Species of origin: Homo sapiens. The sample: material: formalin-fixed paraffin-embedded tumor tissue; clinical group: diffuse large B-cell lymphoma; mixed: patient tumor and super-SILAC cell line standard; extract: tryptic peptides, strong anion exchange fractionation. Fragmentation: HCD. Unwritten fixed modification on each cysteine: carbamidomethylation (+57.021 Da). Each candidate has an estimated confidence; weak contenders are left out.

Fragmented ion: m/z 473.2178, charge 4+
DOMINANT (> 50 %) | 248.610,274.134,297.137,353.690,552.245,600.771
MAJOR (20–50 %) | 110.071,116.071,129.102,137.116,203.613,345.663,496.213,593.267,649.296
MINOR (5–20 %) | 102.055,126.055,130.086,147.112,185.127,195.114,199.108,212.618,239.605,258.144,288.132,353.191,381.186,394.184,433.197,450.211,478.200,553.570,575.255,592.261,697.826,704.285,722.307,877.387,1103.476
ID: HKDDPPPPEDDENKEK
Confidence: 0.90
Molecular formula: C79H120N22O32
Error: -1.0 ppm
Share of listed intensity explained: 66%
From protein: S-phase kinase-associated protein 1 (SKP1, P63208)
Residues: 65-80
Organism: Homo sapiens
Neutral mass: 1888.842 Da
Order not fixed by the main ion series: H1-D3, P8-E9, D10-E15
Peak assignments:
147.112 → y1+
877.387 → y7+
1103.476 → y9+
552.245 → y9++
600.771 → y10++
649.296 → y11++
433.197 → y11+++
697.826 → y12++
381.186 → b3+
496.213 → b4+
248.610 → b4++
593.267 → b5+
297.137 → b5++
345.663 → b6++
129.102 → y1-H2O+
130.086 → y1-NH3+
258.144 → y2-H2O+
592.261 → y10-NH3++
478.200 → b4-H2O+
239.605 → b4-H2O++
575.255 → b5-H2O+
288.132 → b5-H2O++
353.191 → a3+
195.114 → int PP
102.055 → imm(E)
110.071 → imm(H)